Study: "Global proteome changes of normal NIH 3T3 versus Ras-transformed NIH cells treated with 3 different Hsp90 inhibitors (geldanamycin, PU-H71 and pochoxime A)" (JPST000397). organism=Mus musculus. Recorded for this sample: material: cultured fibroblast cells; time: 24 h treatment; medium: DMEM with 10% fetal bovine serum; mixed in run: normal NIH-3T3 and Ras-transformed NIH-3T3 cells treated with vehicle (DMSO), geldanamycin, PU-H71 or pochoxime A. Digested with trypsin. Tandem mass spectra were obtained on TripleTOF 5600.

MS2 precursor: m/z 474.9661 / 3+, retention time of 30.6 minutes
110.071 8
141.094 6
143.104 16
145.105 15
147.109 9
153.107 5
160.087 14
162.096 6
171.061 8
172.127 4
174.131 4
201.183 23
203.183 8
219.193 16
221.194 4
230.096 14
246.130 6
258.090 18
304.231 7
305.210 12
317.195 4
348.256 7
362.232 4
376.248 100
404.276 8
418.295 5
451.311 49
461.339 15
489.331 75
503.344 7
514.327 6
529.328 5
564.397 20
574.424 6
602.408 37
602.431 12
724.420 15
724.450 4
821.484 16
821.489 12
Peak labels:
y1 451.311
y2 564.397
y3 724.420
y4 821.484
b1 376.248
b2 489.331
b3 602.408
a1 348.256
a2 461.339
a3 574.424
internal PC[Carbamidomethyl]-CO 230.096
internal PC[Carbamidomethyl] 258.090
cleaved tag 305.210
Sequences that fit: {"[iTRAQ8plex]-AILPC[Carbamidomethyl]IK[iTRAQ8plex]": "45%", "[iTRAQ8plex]-AIIPC[Carbamidomethyl]IK[iTRAQ8plex]": "45%", "[iTRAQ8plex]-AILPC[Carbamidomethyl]LK[iTRAQ8plex]": "5%"}
Mass alone cannot separate the I and L versions.
Precursor neutral mass: 1421.876 Da